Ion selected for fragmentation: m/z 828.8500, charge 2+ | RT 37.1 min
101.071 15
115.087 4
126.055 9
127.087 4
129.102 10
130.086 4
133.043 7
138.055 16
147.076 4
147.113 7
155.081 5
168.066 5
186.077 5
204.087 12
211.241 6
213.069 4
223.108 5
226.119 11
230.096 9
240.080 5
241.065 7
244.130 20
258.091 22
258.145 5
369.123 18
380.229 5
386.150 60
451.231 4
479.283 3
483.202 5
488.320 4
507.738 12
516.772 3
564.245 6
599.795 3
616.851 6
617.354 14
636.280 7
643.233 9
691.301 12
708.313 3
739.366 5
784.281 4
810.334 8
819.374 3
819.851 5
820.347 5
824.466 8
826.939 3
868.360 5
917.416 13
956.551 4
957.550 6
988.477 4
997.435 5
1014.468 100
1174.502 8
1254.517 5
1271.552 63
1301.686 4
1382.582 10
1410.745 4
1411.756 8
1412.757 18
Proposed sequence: C[Carbamidomethyl]PQPC[Carbamidomethyl]PPQQC[Carbamidomethyl]QQ[Deamidated]K
Estimated confidence: 55%
Alternative assignments: C[Carbamidomethyl]PQPC[Carbamidomethyl]PPQQC[Carbamidomethyl]Q[Deamidated]QK - 40%
The site of the modification is ambiguous.
Fragment ions, assuming the first:
y8 1014.468
y10 1271.552
b3 386.150
b2 258.091
b3-NH3 369.123
Imm-Q 101.071
y7 917.416
y8 2+ 507.738
int(PQ) 226.119
y11-NH3 1382.582
y1-H2O 129.102
a2 230.096
b5 643.233
y9 1174.502
a1 133.043
y10 2+ 636.280
y1 147.113
y4 564.245
precursor-H2O 2+ 13C 820.347
b2-H2O 240.080
b4 483.202
y8-NH3 997.435
precursor-H2O 2+ 819.851
y2-H2O 258.145
y10-NH3 1254.517
y1-NH3 130.086
int(PPQQ) 451.231
int(PC[Carbamidomethyl]PPQQ) 708.313

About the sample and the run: This sample is of Homo sapiens origin. Sample details: material: stimulated saliva; extract: LysC and trypsin digest; method: nano-LC C18 reversed phase, Q Exactive HF, top12 DDA HCD. Protease: trypsin. The fragments were produced by HCD.